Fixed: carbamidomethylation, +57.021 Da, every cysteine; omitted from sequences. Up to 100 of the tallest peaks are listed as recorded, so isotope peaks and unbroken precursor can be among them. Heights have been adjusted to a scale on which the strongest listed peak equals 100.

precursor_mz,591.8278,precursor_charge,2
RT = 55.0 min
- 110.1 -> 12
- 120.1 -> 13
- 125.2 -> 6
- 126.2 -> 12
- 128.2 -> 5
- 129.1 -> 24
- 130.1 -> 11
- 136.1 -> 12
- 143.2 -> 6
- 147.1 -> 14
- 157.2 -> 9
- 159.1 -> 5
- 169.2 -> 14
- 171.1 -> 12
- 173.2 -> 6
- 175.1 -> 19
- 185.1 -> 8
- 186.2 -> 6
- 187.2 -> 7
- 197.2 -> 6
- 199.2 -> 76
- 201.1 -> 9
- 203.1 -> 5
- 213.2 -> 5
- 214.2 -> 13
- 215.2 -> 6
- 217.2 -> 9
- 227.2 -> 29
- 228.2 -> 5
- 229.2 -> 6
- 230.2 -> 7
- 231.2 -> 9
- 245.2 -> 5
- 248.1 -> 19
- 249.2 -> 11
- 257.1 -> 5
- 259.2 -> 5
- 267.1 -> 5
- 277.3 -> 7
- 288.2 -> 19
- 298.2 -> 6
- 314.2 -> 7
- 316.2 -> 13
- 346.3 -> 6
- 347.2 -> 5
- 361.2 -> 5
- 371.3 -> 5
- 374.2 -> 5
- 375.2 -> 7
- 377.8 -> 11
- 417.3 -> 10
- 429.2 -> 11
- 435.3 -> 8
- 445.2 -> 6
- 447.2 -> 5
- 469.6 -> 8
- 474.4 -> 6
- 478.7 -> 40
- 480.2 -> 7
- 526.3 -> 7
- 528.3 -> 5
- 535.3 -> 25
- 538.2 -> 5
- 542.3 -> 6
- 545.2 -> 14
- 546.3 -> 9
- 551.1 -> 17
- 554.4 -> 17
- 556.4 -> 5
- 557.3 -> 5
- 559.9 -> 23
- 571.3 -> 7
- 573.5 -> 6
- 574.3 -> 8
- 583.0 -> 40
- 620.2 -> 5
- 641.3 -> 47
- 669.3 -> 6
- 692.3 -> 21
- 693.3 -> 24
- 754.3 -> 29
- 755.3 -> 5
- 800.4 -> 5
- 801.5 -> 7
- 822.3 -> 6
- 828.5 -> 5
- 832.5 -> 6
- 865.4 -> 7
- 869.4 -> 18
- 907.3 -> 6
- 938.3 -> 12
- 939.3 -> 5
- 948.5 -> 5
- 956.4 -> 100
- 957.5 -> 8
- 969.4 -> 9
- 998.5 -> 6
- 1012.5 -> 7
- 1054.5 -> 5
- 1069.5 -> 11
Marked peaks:
175.1	y1
288.2	y2
417.3	y3
554.4	y4
641.3	y5
754.3	y6
377.8	y6++
869.4	y7
956.4	y8
478.7	y8++
1069.5	y9
535.3	y9++
227.2	b2
314.2	b3
429.2	b4
542.3	b5
157.2	y1-H2O
199.2	a2
583.0	precursor-H2O++
110.1	imm H
755.3	y6 iso1
957.5	y8 iso1
Proposed peptides:
1. LLSDISHELR, near certain
Modified residues: none | Precursor mass error: +0.5 ppm | Bond coverage: 9 of 9 | Neutral mass: 1181.641 Da | Residues the ladder does not order: none

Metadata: Sampled organism(s): Salmonella phage SPN3US. Experimental condition: material: cells; medium: M9CA medium with glucose. Protein cleavage by trypsin. The data come from Orbitrap Fusion Lumos. The fragment scans are low resolution (about ±0.5 m/z).